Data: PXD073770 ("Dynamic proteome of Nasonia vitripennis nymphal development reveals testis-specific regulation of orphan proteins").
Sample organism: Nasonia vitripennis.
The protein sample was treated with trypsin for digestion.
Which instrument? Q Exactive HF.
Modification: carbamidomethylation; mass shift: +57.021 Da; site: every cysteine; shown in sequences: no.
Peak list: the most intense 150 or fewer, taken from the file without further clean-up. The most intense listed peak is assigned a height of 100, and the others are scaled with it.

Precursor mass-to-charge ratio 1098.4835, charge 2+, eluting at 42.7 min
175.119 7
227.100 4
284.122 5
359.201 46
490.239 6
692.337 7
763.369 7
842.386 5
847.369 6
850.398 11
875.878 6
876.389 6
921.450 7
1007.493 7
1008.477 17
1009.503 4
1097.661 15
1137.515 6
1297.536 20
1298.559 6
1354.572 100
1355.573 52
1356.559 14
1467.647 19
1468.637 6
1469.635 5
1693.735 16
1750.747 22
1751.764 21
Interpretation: ASSAEGPEIGCESASATTMPSR
ID confidence: confident
Molecular formula: C86H142N26O37S2; Theoretical neutral mass: 2194.9471 Da; Mass error: +2.5 ppm; Intensity explained: 86%; Bond coverage: 14 of 21; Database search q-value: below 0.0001; Protein: G domain-containing protein (100119416, A0A7M7G4G5); Residues: 83-104; Measured neutral mass: 2194.952 Da; Order taken from the database: A1-E5, P7-E8, P20-S21
What each peak is: 175.119 y1, 227.100 int PE, 284.122 int EGP, 359.201 y3, 490.239 y4, 692.337 y6, 763.369 y7, 842.386 b9, 847.369 y16^2, 850.398 y8, 875.878 y17^2, 921.450 y9, 1008.477 y10, 1137.515 y11, 1297.536 y12, 1354.572 y13, 1355.573 y13 M+1, 1467.647 y14, 1693.735 y16, 1750.747 y17, 1751.764 y17 M+1